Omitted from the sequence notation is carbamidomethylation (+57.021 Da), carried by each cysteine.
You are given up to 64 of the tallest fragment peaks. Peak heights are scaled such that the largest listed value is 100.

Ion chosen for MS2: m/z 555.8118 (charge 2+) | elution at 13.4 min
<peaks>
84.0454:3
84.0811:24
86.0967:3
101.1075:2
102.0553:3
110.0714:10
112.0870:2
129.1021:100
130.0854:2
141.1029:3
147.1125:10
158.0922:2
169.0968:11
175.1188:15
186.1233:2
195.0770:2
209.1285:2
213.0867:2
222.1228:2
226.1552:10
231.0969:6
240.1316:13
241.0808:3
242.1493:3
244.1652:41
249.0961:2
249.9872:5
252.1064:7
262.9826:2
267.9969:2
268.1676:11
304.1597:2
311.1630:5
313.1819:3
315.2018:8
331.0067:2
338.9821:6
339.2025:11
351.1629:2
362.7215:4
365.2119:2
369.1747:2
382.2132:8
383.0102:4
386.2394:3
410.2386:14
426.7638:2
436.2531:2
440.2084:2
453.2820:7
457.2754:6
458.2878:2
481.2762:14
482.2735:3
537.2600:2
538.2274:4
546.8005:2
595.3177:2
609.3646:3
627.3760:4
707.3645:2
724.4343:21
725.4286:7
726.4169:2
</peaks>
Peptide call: EEKPAVAAAPK
Certainty: 99%
Mods: none
Mass error: +0.9 ppm
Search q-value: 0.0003
Organism: Mus musculus
Neutral mass: 1109.609 Da
Order not fixed by the main ion series: A5-V6
Fragment annotation: 84.0454 imm. E-H2O | 84.0811 imm. K-NH3 | 101.1075 imm. K | 102.0553 a_1 | 129.1021 y_1-H2O | 130.0854 y_1-NH3 | 147.1125 y_1 | 226.1552 y_2-H2O | 231.0969 a_2 | 240.1316 internal AAP | 241.0808 b_2-H2O | 242.1493 internal AVA | 244.1652 y_2 | 268.1676 internal PAV | 315.2018 y_3 | 339.2025 internal PAVA | 362.7215 y_8^2 | 369.1747 b_3-H2O | 386.2394 y_4 | 410.2386 internal PAVAA | 426.7638 y_9^2 | 457.2754 y_5 | 481.2762 internal PAVAAA | 537.2600 b_5-H2O | 546.8005 prec-H2O^2 | 627.3760 y_7 | 707.3645 b_7-H2O | 724.4343 y_8

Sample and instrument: The sample was sourced from Mus musculus. Recorded for this sample: strain: C57BL/6J; material: retina; extract: global proteome (no glycan enrichment). The proteins were cleaved with trypsin. Spectra were acquired by HCD fragmentation; the instrument was LTQ Orbitrap Velos.